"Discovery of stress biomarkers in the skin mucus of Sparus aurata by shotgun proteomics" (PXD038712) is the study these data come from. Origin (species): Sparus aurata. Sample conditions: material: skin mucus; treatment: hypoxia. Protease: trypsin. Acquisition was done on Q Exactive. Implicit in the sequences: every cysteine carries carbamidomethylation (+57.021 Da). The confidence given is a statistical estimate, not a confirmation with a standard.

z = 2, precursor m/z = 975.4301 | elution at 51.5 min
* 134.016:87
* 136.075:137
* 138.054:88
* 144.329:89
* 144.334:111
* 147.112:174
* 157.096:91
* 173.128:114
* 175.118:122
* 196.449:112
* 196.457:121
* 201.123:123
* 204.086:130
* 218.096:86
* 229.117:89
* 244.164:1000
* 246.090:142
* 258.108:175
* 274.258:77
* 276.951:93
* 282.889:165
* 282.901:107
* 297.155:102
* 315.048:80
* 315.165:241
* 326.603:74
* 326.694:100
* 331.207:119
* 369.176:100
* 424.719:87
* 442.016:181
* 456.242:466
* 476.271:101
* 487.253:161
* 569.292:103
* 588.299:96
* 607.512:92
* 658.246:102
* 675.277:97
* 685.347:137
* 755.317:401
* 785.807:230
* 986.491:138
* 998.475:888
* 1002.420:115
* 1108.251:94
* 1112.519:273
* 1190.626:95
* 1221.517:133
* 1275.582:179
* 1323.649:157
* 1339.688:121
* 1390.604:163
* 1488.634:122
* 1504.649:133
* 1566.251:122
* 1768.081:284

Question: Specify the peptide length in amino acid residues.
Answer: Peptide length = 17 residues.

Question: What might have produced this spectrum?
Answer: LSNMNDYNPESTQPDPK (firm)

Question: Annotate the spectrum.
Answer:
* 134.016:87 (?)
* 136.075:137 (immonium Y)
* 138.054:88 (?)
* 144.329:89 (?)
* 144.334:111 (?)
* 147.112:174 (y1)
* 157.096:91 (?)
* 173.128:114 (a2)
* 175.118:122 (?)
* 196.449:112 (?)
* 196.457:121 (?)
* 201.123:123 (b2)
* 204.086:130 (?)
* 218.096:86 (internal NM-28)
* 229.117:89 (?)
* 244.164:1000 (y2)
* 246.090:142 (internal NM)
* 258.108:175 (?)
* 274.258:77 (?)
* 276.951:93 (?)
* 282.889:165 (?)
* 282.901:107 (?)
* 297.155:102 (b3-18)
* 315.048:80 (?)
* 315.165:241 (b3)
* 326.603:74 (?)
* 326.694:100 (?)
* 331.207:119 (?)
* 369.176:100 (?)
* 424.719:87 (?)
* 442.016:181 (?)
* 456.242:466 (y4)
* 476.271:101 (?)
* 487.253:161 (?)
* 569.292:103 (?)
* 588.299:96 (?)
* 607.512:92 (?)
* 658.246:102 (b6-17)
* 675.277:97 (b6)
* 685.347:137 (y6)
* 755.317:401 (?)
* 785.807:230 (?)
* 986.491:138 (?)
* 998.475:888 (y9)
* 1002.420:115 (?)
* 1108.251:94 (?)
* 1112.519:273 (y10)
* 1190.626:95 (?)
* 1221.517:133 (?)
* 1275.582:179 (y11)
* 1323.649:157 (?)
* 1339.688:121 (?)
* 1390.604:163 (y12)
* 1488.634:122 (?)
* 1504.649:133 (y13)
* 1566.251:122 (?)
* 1768.081:284 (?)

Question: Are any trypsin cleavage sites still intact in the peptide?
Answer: Count: 0.

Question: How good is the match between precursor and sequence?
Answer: theoretical_mz=975.4309; error=-0.8 ppm.